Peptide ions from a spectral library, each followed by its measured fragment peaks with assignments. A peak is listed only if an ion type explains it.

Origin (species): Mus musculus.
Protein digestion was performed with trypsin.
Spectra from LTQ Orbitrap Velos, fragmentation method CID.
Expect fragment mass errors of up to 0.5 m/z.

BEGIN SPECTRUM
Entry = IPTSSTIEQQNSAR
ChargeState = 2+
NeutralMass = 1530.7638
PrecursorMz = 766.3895
447.20|10 <y4>;575.17|7 <y5>;587.27|7 <b6>;672.31|8 <a7>;700.45|20 <b7>;
703.20|29 <y6>;704.30|9 <y6+i>;710.00|100 <y13^2>;757.31|70 <prec-H2O^2>;758.21|87 <prec-NH3^2>;
832.41|44 <y7>;833.37|19 <y7+i>;945.49|29 <y8>;946.43|9 <y8+i>;1046.46|25 <y9>;
1047.55|9 <y9+i>;1133.49|16 <y10>;1220.57|10 <y11>;1221.57|8 <y11+i>;1321.56|13 <y12>;
1322.64|9 <y12+i>
END SPECTRUM
Reliability: 0.99